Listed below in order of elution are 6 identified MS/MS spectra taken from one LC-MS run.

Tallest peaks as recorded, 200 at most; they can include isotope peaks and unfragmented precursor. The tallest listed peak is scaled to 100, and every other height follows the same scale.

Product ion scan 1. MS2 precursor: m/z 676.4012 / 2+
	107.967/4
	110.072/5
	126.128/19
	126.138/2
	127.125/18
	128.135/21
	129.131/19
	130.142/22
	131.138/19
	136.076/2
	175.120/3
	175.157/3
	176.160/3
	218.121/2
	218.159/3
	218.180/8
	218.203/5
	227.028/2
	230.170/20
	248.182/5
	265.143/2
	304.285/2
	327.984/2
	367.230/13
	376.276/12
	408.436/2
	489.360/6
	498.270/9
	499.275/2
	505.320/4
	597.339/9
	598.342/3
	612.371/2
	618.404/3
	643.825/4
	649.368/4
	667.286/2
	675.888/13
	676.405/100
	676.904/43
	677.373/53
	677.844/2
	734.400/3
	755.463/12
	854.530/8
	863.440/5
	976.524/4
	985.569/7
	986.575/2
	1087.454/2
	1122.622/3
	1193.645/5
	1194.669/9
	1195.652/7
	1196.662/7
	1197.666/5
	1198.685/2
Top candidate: [TMT6plex]-HMVHEIK[TMT6plex]
Match confidence: 99%
Calculated monoisotopic mass: 1350.7848 Da; Neutral mass: 1350.788 Da
Fragment assignments:
immonium H 110.07
reporter ion 126.13
reporter ion 127.13
reporter ion 128.14
reporter ion 129.13
reporter ion 130.14
reporter ion 131.14
intact tag 230.17
b1 367.23
y1 376.28
y2 489.36
b2 498.27
b2 M+1 499.28
b3 597.34
b3 M+1 598.34
y3 618.40
parent^2 676.41
parent^2 M+1 676.90
b4 734.40
y4 755.46
y5 854.53
b5 863.44
b6 976.52
y6 985.57
y6 M+1 986.58

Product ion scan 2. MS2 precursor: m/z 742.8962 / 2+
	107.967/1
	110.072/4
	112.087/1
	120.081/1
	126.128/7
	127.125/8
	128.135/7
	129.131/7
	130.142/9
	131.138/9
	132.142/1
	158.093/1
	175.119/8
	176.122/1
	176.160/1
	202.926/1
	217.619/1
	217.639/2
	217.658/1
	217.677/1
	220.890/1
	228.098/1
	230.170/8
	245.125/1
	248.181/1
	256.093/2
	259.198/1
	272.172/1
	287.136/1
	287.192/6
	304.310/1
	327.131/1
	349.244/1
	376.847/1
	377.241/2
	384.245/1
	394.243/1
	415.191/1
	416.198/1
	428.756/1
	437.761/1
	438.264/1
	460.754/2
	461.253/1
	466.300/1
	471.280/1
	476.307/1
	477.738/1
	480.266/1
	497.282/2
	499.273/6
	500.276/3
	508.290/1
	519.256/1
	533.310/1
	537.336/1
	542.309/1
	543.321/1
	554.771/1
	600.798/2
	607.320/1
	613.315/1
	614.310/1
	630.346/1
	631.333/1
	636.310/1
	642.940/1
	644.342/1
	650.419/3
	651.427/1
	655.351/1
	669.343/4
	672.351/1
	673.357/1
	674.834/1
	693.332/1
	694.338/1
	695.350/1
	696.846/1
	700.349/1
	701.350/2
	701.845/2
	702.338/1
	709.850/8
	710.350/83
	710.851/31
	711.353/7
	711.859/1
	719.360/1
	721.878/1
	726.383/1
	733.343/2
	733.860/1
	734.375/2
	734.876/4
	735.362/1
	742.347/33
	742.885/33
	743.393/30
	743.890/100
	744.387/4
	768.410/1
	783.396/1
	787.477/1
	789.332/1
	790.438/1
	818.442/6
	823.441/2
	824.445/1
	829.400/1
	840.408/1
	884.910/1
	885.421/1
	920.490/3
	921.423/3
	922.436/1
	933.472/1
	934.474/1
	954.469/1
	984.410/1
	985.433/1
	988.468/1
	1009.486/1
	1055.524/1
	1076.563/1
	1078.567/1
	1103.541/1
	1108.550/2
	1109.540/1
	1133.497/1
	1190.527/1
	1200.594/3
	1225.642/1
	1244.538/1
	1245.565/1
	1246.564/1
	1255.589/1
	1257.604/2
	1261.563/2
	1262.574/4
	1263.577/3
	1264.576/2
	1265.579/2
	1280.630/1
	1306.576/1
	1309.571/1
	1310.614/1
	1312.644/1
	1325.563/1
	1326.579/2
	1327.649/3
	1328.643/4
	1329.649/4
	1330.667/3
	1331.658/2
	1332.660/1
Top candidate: [TMT6plex]-FVGGAENTAHPR
Match confidence: 90%
Calculated monoisotopic mass: 1483.7735 Da; Neutral mass: 1483.778 Da
Fragment assignments:
immonium H 110.07
immonium R-NH3 112.09
immonium F 120.08
reporter ion 126.13
reporter ion 127.13
reporter ion 128.14
reporter ion 129.13
reporter ion 130.14
reporter ion 131.14
reporter ion M+1 132.14
y1-NH3 158.09
y1 175.12
y1 M+1 176.12
intact tag 230.17
y2 272.17
a1 349.24
b1 377.24
b2 476.31
y4 480.27
parent-NH3^2 734.38
b6 790.44
y10 1009.49
b9 1076.56
y11 1108.55
Looks chimeric with: [TMT6plex]-GPDNSM[Oxidation]GFGAER (2+, m/z 741.85): b2 384.25, b3 499.27, b4 613.32, y6 636.31, b5 700.35

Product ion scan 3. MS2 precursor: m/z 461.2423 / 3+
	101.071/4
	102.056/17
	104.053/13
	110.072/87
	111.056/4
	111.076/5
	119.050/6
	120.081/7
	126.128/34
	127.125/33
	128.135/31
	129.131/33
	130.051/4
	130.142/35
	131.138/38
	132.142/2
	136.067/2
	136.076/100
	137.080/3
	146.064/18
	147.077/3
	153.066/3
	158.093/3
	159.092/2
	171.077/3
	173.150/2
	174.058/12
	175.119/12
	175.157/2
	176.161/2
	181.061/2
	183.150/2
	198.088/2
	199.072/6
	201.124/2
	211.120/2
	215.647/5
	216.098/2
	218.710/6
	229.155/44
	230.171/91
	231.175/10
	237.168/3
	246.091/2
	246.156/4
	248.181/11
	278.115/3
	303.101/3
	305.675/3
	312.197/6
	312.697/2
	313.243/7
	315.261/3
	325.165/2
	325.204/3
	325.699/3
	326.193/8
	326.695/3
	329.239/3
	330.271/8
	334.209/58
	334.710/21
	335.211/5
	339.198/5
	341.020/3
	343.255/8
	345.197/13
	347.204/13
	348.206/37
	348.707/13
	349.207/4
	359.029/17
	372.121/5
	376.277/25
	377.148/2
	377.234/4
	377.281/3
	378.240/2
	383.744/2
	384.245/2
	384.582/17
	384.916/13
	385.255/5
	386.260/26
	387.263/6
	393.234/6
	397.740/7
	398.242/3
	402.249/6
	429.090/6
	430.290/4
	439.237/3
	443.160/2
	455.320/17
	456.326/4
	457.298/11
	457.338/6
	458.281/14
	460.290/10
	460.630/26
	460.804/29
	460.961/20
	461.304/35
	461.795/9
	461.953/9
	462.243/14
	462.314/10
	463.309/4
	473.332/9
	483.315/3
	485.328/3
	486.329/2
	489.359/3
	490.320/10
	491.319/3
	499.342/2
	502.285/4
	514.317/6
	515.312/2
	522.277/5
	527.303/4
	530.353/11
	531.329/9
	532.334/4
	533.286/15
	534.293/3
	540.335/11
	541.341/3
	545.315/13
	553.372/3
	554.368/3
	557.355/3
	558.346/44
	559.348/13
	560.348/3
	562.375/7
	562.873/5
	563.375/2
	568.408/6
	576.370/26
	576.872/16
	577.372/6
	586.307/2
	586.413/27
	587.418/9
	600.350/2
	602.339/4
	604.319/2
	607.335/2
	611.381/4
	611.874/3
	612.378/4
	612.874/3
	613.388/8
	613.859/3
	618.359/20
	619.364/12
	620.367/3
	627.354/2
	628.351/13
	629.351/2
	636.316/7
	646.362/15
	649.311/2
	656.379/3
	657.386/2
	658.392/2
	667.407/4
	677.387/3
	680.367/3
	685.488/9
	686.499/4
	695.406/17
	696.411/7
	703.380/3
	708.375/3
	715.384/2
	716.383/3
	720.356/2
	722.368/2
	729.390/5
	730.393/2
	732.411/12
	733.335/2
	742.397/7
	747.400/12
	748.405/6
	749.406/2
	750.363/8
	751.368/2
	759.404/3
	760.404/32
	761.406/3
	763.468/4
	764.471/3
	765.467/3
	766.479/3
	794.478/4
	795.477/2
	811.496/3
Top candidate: [TMT6plex]-YENNVMNIR
Match confidence: 90%
Calculated monoisotopic mass: 1380.7023 Da; Neutral mass: 1380.705 Da
Fragment assignments:
immonium E 102.06
immonium M 104.05
reporter ion 126.13
reporter ion 127.13
reporter ion 128.14
reporter ion 129.13
reporter ion 130.14
reporter ion 131.14
reporter ion M+1 132.14
immonium Y 136.08
immonium Y M+1 137.08
y1-NH3 158.09
y1 175.12
intact tag 230.17
intact tag M+1 231.18
b1 393.23
y3 402.25
b2 522.28
y4 533.29
y4 M+1 534.29
b3 636.32
a4 722.37
b4-NH3 733.34
b4 750.36
b4 M+1 751.37

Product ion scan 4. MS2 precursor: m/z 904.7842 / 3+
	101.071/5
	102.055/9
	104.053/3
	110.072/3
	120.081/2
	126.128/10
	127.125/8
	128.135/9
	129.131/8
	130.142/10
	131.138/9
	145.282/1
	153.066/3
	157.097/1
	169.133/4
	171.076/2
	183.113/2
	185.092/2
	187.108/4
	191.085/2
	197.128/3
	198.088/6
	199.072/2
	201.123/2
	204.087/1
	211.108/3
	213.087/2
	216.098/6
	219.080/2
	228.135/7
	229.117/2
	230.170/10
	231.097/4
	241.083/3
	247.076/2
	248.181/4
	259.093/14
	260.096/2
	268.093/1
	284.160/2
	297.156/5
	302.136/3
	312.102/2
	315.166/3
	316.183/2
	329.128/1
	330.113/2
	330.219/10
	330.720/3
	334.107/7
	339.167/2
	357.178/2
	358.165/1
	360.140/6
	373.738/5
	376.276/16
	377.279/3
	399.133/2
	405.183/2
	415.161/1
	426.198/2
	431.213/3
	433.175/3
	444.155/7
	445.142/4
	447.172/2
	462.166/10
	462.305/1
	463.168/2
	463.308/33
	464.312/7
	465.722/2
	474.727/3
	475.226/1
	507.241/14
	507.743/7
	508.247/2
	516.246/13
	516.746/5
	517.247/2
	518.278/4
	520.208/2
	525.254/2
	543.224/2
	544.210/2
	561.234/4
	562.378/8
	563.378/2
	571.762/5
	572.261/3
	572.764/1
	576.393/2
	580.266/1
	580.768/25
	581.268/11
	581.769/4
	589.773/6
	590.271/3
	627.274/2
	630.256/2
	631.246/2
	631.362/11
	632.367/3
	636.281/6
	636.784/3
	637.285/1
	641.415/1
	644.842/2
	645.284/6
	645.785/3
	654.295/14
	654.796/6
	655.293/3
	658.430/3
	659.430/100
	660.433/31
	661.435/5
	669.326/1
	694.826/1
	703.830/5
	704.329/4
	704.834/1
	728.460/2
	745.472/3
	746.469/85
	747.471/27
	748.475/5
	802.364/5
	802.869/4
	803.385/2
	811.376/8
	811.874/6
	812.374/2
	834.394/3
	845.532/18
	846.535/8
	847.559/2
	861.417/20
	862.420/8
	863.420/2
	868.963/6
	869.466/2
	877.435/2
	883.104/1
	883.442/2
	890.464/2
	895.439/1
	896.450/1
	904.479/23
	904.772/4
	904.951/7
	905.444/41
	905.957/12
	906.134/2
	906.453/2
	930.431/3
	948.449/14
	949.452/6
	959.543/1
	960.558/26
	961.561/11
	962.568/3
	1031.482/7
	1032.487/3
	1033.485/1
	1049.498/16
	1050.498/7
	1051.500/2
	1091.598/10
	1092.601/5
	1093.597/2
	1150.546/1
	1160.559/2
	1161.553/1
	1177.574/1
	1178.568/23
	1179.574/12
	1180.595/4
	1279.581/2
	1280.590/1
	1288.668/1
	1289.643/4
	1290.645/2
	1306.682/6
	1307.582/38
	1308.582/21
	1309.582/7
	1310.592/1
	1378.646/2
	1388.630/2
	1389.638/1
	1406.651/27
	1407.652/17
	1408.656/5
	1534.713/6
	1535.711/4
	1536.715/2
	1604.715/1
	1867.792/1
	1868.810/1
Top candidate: [TMT6plex]-SNSLDDSTEEVQSMDVSPVSK[TMT6plex]
Match confidence: 99%
Calculated monoisotopic mass: 2711.3213 Da; Neutral mass: 2711.331 Da
Fragment assignments:
immonium Q 101.07
immonium E 102.06
immonium M 104.05
reporter ion 126.13
reporter ion 127.13
reporter ion 128.14
reporter ion 129.13
reporter ion 130.14
reporter ion 131.14
internal SP-CO 157.10
internal PV-CO 169.13
internal SL-H2O 183.11
internal SP 185.09
internal VS 187.11
internal SM-CO 191.09
internal PV 197.13
internal QS-H2O 198.09
internal SL 201.12
internal TE-H2O 213.09
internal QS 216.10
internal SM 219.08
internal VQ 228.14
internal LD 229.12
intact tag 230.17
internal TE 231.10
internal EE-H2O 241.08
internal MD 247.08
internal EE 259.09
internal EE M+1 260.10
internal VSP 284.16
internal NSL-H2O 297.16
internal DVS 302.14
internal NSL 315.17
y4^2 330.22
y4^2 M+1 330.72
internal SMD 334.11
internal EVQ-H2O 339.17
internal EVQ 357.18
internal TEE 360.14
y5^2 373.74
y1 376.28
y1 M+1 377.28
internal SMDV 433.18
internal STEE 447.17
internal QSMD 462.17
internal QSMD M+1 463.17
y2 463.31
y2 M+1 464.31
b3 518.28
y3 562.38
y3 M+1 563.38
b4 631.36
b4 M+1 632.37
y4-H2O 641.42
y10-H2O^2 644.84
y4 659.43
y4 M+1 660.43
y4 M+2 661.44
y5 746.47
y5 M+1 747.47
y5 M+2 748.48
y6 845.53
y6 M+1 846.54
b6 861.42
b6 M+1 862.42
b6 M+2 863.42
b7-H2O 930.43
b7 948.45
b7 M+1 949.45
y7 960.56
y7 M+1 961.56
y7 M+2 962.57
b8-H2O 1031.48
b8-H2O M+1 1032.49
b8-H2O M+2 1033.49
b8 1049.50
b8 M+1 1050.50
b8 M+2 1051.50
y8 1091.60
y8 M+1 1092.60
y8 M+2 1093.60
a10 1279.58
a10 M+1 1280.59
y10-H2O 1288.67
y10 1306.68
b10 1307.58
b10 M+1 1308.58
b10 M+2 1309.58
b10 M+3 1310.59
b11-H2O 1388.63
b11-H2O M+1 1389.64
b11 1406.65
b11 M+1 1407.65
b11 M+2 1408.66
b12 1534.71
b12 M+1 1535.71
b12 M+2 1536.72
b13-NH3 1604.72

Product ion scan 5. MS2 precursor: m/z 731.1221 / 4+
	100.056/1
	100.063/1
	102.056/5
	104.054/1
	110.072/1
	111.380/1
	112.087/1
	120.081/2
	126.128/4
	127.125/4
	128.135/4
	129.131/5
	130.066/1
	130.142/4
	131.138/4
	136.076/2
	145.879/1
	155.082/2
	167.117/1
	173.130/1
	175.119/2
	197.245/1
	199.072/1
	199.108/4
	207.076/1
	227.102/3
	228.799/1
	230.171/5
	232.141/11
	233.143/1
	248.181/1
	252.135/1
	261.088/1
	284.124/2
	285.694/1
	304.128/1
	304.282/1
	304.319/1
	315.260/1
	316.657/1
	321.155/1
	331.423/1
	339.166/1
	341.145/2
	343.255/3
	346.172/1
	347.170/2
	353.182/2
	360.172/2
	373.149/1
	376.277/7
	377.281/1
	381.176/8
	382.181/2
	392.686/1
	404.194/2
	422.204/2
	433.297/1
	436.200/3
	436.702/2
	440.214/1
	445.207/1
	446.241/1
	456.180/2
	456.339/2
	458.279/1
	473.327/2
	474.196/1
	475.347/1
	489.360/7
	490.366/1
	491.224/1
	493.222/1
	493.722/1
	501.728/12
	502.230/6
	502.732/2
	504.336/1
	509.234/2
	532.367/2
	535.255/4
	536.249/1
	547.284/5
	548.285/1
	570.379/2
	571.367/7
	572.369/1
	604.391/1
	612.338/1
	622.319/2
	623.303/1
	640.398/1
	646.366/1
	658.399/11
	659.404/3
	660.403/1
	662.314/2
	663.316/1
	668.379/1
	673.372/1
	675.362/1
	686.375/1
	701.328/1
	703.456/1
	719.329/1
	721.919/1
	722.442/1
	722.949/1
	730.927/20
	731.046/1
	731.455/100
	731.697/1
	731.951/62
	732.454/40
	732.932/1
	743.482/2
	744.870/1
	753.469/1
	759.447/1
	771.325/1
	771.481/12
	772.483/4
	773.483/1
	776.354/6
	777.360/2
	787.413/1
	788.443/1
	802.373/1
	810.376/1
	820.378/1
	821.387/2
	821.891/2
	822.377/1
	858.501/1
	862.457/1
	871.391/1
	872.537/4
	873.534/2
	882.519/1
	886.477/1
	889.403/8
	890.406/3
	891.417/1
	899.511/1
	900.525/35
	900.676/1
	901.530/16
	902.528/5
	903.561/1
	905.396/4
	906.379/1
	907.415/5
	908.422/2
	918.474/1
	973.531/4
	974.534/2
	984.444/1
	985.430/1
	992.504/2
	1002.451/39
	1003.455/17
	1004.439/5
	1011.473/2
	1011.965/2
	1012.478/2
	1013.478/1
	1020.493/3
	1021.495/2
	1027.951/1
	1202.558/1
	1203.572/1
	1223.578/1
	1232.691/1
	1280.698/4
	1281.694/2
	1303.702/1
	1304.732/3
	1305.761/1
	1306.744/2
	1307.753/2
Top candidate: [TMT6plex]-LLDSLEPPGEPGPSTSIPENDTVDGR
Match confidence: 99%
Calculated monoisotopic mass: 2920.4505 Da; Neutral mass: 2920.459 Da
Fragment assignments:
immonium E 102.06
immonium R-NH3 112.09
reporter ion 126.13
reporter ion 127.13
reporter ion 128.14
reporter ion 129.13
reporter ion 130.14
reporter ion 131.14
internal PG 155.08
y1 175.12
internal EP-CO 199.11
internal EP 227.10
intact tag 230.17
y2 232.14
y2 M+1 233.14
internal PPG 252.14
internal PGE 284.12
a1 315.26
internal PGPS 339.17
internal PEN 341.15
b1 343.26
y3 347.17
internal EPPG 381.18
internal EPPG M+1 382.18
internal PGPST 440.21
y4 446.24
b2 456.34
y9^2 501.73
y9^2 M+1 502.23
y9^2 M+2 502.73
internal PPGEPG 535.26
y5 547.28
y5 M+1 548.29
b3 571.37
b3 M+1 572.37
b4 658.40
b4 M+1 659.40
b4 M+2 660.40
y6 662.31
y6 M+1 663.32
b5-H2O 753.47
b5 771.48
b5 M+1 772.48
b5 M+2 773.48
y7 776.35
y7 M+1 777.36
y16^2 821.39
y16^2 M+1 821.89
b6-H2O 882.52
b6 900.53
b6 M+1 901.53
b6 M+2 902.53
y8 905.40
y9-H2O 984.44
y9-NH3 985.43
y9 1002.45
y9 M+1 1003.46
y20^2 1011.47
y11 1202.56
y11 M+1 1203.57
b10 1280.70
b10 M+1 1281.69
Looks chimeric with: [TMT6plex]-DLTSIVDIK[TMT6plex] (2+, m/z 731.45): y1 376.28, b2 458.28, y2 489.36, y3 604.39, b4 646.37, y4 703.46, b5 759.45

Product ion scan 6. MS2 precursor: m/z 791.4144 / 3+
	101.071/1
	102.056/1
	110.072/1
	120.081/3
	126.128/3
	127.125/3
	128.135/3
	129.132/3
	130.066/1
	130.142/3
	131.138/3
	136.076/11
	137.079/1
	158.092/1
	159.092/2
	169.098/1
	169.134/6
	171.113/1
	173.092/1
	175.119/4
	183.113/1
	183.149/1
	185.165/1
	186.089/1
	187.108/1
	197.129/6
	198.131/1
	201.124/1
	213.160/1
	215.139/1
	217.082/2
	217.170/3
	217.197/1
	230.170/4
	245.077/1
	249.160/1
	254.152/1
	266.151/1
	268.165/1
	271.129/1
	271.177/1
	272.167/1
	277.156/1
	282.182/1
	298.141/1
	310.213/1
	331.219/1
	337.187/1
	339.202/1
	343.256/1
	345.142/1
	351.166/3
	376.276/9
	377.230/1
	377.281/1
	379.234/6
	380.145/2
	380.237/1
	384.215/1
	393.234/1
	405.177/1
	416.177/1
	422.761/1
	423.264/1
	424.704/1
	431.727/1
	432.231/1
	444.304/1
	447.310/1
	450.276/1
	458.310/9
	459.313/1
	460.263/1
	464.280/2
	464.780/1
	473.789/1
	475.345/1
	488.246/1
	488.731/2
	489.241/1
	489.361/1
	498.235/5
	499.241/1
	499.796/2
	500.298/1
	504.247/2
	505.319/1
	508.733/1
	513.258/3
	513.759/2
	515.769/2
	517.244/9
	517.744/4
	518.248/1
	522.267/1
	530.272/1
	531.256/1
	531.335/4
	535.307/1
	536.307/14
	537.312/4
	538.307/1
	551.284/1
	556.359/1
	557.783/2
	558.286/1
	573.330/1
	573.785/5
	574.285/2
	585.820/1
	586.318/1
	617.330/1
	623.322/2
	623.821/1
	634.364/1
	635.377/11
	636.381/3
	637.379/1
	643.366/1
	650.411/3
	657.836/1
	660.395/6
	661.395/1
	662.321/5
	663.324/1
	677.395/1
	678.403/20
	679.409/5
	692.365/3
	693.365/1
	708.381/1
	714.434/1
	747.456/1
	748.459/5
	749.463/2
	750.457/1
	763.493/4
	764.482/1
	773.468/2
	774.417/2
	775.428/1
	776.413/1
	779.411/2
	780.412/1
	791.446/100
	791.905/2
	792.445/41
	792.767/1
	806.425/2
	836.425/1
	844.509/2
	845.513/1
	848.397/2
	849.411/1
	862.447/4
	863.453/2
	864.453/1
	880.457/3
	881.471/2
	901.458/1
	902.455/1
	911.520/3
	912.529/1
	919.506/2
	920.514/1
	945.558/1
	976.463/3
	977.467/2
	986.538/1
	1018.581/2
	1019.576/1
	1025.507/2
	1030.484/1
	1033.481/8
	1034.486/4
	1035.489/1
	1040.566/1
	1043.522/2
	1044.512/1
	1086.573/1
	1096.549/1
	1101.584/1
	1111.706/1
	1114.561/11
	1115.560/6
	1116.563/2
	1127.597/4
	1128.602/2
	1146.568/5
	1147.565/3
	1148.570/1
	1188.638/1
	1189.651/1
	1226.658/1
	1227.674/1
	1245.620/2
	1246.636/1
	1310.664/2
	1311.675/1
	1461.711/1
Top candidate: [TMT6plex]-TESDWQGLVSEYLVC[Carbamidomethyl]K[TMT6plex]
Match confidence: 99%
Calculated monoisotopic mass: 2371.2135 Da; Neutral mass: 2371.221 Da
Fragment assignments:
immonium Q 101.07
immonium E 102.06
reporter ion 126.13
reporter ion 127.13
reporter ion 128.14
reporter ion 129.13
reporter ion 130.14
reporter ion 131.14
immonium Y 136.08
immonium Y M+1 137.08
immonium W 159.09
intact tag 230.17
b1 331.22
y1 376.28
y1 M+1 377.28
internal SEY 380.15
b2 460.26
y2 536.31
y2 M+1 537.31
y3 635.38
y3 M+1 636.38
y3 M+2 637.38
b4 662.32
b4 M+1 663.32
y4 748.46
y4 M+1 749.46
b5 848.40
y5 911.52
y5 M+1 912.53
b6 976.46
b6 M+1 977.47
b7 1033.48
b7 M+1 1034.49
b7 M+2 1035.49
y6 1040.57
y7 1127.60
y7 M+1 1128.60
b8 1146.57
b8 M+1 1147.57
b8 M+2 1148.57
y8 1226.66
b9 1245.62
b11 1461.71

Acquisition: The sample was obtained from Rattus norvegicus. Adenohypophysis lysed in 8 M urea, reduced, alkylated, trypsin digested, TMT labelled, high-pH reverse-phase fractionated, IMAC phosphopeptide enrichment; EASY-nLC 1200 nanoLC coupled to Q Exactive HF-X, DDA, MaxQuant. Experimental condition: material: adenohypophysis; multiplexed conditions: negative control and GnRH (gonadorelin) treated. Proteins were digested with trypsin. Fragmented by HCD.